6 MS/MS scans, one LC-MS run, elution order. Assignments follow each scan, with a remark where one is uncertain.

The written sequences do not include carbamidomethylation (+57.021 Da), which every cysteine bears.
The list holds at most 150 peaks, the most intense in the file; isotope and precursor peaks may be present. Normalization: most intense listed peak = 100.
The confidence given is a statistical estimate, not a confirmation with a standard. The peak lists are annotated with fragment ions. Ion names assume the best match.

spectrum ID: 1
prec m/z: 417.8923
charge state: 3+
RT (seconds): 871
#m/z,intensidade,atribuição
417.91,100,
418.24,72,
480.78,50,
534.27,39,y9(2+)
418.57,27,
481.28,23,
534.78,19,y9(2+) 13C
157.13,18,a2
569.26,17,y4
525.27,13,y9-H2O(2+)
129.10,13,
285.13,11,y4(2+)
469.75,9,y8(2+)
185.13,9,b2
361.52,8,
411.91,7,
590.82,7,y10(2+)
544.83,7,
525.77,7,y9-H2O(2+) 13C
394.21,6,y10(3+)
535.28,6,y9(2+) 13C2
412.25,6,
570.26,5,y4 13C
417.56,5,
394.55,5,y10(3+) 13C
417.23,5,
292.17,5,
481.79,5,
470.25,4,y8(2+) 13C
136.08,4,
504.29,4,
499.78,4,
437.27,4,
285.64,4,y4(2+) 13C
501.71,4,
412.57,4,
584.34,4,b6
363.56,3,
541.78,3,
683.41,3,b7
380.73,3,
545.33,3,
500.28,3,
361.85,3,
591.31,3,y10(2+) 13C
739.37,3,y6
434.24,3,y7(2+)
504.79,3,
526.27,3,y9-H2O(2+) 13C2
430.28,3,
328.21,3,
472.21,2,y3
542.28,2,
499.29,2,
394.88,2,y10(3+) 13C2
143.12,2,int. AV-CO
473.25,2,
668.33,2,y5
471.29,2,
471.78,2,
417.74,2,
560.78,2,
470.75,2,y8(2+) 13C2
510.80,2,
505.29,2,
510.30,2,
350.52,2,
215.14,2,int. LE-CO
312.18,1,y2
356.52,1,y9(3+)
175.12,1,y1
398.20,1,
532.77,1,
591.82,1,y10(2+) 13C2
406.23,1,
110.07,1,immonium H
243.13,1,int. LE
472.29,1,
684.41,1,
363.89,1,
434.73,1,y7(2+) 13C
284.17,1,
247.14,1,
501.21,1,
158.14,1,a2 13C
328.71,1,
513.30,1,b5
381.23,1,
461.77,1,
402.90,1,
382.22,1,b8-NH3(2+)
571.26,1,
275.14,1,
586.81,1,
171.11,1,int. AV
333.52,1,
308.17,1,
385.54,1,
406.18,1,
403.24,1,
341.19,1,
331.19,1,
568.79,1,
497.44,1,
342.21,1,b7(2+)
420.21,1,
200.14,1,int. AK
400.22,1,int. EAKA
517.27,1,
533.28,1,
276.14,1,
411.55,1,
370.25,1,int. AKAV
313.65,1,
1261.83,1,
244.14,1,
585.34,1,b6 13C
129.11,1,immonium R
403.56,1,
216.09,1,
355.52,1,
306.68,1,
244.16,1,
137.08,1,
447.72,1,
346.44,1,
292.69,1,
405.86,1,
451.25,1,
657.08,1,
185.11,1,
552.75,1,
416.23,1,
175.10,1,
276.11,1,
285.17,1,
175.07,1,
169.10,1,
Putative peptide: ALEAKAVPCHR - 99%

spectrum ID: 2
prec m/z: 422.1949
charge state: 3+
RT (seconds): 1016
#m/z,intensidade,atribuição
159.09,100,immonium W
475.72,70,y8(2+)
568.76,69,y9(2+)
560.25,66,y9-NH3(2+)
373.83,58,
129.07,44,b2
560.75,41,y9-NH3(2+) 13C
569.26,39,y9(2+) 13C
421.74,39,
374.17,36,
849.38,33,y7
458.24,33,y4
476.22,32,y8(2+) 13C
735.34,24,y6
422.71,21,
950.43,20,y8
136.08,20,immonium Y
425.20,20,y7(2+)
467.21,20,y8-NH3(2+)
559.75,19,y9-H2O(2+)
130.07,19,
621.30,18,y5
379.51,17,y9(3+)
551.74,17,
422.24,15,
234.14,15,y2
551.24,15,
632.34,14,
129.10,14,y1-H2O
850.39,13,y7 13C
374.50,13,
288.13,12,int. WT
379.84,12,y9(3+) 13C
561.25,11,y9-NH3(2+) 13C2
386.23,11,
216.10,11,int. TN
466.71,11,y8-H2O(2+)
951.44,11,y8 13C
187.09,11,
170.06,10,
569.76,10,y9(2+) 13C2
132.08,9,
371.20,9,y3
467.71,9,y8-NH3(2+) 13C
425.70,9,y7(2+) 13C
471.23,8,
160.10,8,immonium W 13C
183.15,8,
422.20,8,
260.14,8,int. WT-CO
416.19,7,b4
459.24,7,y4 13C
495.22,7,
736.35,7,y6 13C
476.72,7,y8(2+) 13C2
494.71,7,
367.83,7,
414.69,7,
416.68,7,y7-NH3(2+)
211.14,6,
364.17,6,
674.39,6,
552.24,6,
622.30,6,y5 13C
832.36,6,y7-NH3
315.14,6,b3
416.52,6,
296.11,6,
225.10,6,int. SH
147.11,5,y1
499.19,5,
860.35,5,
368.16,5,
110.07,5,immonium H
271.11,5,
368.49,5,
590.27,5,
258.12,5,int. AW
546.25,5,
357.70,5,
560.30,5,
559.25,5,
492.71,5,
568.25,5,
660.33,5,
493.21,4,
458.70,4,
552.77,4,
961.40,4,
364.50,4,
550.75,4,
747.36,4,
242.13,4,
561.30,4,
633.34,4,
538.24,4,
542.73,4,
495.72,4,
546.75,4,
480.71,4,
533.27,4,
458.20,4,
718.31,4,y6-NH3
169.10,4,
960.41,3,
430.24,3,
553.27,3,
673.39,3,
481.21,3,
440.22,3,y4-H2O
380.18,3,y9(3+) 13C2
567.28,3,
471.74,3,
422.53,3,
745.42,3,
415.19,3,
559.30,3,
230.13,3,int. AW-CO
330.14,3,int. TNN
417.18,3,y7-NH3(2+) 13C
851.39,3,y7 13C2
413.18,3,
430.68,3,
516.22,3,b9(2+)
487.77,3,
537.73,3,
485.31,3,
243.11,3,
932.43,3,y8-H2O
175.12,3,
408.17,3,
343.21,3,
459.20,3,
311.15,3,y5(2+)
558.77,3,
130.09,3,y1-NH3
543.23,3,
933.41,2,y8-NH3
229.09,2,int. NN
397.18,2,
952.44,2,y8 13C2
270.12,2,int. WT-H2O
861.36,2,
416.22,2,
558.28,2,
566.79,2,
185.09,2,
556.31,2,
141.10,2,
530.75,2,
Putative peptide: GAWTNNYSHSK - 99%

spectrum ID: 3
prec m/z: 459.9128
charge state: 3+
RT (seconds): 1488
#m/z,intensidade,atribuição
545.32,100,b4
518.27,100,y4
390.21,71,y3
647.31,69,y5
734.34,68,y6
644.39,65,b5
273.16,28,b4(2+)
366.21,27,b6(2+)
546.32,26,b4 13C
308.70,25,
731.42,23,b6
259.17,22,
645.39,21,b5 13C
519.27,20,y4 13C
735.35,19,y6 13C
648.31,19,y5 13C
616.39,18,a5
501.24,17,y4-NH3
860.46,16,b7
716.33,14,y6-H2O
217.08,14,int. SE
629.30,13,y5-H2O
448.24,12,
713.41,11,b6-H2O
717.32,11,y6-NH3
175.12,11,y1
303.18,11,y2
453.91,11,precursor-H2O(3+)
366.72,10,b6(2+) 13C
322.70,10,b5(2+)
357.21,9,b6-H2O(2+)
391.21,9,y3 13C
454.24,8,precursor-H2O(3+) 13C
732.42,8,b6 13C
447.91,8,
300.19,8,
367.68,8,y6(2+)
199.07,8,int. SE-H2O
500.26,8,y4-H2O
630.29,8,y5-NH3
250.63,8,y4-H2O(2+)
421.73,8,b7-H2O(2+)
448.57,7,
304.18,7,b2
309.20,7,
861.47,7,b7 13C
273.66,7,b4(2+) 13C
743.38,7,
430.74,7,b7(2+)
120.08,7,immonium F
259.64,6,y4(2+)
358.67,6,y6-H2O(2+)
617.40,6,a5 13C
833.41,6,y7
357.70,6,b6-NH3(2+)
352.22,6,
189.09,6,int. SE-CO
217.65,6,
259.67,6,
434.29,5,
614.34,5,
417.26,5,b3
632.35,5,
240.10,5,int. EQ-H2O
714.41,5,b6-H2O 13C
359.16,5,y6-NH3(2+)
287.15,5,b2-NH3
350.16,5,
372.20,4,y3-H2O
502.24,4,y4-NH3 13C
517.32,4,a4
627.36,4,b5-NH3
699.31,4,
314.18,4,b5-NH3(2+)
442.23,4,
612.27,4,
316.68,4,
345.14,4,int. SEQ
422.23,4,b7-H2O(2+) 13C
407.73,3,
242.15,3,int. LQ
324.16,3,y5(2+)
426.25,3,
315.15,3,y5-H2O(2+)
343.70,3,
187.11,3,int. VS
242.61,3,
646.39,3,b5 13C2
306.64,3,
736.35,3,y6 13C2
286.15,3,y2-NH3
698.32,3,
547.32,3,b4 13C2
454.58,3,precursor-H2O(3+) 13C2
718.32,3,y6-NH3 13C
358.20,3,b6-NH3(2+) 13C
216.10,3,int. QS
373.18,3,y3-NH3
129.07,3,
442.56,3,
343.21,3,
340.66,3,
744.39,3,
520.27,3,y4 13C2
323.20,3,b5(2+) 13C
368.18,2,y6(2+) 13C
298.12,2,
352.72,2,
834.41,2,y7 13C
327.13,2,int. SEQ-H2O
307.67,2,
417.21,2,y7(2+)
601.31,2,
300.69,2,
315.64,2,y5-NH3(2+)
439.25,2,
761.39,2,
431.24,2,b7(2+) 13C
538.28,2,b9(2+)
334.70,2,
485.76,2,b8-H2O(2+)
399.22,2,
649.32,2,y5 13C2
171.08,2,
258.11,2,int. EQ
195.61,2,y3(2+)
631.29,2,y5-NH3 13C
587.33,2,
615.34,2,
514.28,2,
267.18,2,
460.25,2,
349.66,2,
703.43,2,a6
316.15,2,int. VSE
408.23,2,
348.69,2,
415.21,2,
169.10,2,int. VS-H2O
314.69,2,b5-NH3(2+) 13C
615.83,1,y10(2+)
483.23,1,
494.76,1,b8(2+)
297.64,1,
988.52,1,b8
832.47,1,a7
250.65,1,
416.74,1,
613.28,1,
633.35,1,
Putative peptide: FRLQVSEQSQR - 99%

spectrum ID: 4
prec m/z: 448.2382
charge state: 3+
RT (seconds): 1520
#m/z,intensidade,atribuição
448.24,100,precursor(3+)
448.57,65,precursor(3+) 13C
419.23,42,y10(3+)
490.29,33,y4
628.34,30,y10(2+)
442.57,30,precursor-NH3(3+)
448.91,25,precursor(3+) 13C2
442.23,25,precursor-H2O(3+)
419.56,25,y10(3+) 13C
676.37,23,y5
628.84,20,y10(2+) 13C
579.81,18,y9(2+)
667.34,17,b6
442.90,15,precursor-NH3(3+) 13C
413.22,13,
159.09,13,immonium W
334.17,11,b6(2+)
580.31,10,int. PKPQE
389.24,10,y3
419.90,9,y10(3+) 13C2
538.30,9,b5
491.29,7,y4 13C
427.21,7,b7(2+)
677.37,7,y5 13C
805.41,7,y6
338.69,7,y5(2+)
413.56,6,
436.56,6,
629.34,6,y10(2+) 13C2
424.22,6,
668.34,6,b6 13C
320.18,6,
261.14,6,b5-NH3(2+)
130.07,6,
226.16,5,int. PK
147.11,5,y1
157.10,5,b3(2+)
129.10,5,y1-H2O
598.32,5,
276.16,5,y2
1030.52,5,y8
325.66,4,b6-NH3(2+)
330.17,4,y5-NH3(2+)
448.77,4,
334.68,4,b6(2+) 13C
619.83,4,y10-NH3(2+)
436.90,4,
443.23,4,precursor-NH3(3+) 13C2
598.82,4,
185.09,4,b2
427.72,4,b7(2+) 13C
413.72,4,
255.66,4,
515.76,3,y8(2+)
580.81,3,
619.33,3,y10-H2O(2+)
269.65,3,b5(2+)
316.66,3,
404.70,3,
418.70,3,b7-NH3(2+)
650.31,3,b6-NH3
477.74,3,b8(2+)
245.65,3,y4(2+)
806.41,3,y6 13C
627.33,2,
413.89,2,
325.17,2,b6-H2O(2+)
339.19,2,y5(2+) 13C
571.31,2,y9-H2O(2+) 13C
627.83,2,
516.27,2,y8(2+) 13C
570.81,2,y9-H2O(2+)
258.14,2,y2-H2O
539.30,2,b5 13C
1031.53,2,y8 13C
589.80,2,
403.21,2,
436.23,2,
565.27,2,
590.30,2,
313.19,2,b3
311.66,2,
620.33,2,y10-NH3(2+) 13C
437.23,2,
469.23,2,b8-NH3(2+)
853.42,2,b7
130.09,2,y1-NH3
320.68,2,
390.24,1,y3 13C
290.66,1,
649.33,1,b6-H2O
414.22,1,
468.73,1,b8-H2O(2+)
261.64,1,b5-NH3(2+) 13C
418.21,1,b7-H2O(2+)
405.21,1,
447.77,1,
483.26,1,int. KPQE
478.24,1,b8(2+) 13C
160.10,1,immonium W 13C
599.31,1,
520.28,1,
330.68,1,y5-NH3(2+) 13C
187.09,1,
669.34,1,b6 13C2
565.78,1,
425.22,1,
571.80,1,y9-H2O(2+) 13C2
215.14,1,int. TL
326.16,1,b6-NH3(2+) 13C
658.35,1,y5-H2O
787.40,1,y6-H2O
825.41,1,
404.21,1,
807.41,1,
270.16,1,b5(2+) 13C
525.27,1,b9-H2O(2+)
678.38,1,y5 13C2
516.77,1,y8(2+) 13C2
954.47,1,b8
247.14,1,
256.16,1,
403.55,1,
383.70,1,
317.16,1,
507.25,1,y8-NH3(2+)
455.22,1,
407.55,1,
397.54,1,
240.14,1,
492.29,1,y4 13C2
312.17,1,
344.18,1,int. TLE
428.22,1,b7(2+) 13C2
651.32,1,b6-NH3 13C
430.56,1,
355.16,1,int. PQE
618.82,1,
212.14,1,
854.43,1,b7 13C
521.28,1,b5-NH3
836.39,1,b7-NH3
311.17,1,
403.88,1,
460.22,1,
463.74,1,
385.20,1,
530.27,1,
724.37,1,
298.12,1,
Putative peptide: SPKPQEWTLEK - 99%

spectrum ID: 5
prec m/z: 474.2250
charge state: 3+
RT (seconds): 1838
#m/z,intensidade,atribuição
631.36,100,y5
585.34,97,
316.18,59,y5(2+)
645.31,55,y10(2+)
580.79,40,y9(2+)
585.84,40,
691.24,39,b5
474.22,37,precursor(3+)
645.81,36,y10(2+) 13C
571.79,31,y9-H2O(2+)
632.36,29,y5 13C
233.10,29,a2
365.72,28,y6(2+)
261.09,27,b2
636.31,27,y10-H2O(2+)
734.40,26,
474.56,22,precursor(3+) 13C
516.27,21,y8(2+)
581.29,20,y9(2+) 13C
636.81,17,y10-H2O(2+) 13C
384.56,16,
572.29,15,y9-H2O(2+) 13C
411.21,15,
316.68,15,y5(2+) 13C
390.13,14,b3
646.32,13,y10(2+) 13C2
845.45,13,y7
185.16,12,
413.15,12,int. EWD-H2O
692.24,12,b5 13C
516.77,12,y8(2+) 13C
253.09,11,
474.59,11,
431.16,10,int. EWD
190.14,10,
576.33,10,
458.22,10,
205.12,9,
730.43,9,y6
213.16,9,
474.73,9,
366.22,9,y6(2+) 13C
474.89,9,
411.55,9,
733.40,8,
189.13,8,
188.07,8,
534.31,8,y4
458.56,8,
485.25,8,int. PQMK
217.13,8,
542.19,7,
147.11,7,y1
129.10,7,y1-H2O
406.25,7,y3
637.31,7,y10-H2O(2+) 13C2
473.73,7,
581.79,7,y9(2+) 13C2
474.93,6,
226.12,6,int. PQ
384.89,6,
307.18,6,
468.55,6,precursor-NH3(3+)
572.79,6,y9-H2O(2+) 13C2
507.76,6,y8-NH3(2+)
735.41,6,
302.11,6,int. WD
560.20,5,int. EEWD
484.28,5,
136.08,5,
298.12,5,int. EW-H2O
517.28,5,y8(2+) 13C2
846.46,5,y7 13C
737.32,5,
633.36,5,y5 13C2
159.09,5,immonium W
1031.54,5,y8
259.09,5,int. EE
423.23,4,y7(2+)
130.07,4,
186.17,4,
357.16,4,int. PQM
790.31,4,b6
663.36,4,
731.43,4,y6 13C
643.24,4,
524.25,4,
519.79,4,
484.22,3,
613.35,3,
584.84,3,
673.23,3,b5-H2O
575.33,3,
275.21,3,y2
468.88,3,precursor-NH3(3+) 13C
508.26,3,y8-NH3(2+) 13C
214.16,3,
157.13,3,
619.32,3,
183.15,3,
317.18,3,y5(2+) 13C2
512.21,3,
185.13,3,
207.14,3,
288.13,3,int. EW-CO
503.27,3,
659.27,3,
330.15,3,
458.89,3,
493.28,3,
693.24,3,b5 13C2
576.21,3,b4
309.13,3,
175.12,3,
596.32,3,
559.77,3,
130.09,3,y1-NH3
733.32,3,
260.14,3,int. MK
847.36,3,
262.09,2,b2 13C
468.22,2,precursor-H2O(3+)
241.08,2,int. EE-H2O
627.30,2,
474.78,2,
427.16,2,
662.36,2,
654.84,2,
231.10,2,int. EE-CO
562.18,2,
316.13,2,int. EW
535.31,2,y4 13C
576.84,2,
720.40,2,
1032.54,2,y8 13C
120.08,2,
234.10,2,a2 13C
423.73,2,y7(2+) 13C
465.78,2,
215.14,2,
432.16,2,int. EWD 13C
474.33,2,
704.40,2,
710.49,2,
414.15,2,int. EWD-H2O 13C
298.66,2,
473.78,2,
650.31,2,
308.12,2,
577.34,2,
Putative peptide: MEEWDVPQMKK - 99%

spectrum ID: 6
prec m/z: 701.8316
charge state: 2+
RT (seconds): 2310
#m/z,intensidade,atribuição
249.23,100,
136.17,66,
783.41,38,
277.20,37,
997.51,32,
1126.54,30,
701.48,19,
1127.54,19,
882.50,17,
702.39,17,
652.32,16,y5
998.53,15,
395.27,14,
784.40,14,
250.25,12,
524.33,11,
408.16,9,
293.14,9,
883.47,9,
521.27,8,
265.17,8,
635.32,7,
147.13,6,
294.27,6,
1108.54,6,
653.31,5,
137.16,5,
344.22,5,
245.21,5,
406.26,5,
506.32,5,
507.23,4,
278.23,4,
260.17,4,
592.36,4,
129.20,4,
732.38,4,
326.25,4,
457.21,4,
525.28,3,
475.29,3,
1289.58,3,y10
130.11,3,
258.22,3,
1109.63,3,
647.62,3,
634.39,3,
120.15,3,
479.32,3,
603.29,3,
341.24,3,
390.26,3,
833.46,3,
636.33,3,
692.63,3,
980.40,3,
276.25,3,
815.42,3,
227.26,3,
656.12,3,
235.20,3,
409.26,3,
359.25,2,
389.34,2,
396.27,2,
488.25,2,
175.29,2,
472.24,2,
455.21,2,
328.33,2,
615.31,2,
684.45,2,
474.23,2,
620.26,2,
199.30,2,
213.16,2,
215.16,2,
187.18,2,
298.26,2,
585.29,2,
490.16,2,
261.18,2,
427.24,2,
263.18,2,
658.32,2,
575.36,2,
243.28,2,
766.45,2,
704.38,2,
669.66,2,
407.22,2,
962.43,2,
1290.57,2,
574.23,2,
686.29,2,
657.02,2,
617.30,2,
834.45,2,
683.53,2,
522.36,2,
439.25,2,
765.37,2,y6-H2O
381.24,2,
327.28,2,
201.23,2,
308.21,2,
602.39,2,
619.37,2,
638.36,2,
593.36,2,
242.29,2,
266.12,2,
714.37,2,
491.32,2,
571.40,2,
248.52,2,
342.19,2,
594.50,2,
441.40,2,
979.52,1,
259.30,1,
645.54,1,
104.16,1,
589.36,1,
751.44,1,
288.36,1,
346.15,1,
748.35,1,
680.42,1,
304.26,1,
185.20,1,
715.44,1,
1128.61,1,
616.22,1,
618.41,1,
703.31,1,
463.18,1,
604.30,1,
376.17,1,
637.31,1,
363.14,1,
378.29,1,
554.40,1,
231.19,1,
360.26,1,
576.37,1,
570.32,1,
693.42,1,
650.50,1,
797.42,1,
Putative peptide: LYEDVMQETFK - 60%

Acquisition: The sample: run type: standard. These are HCD spectra. No biological sample was used; the peptides were synthesised.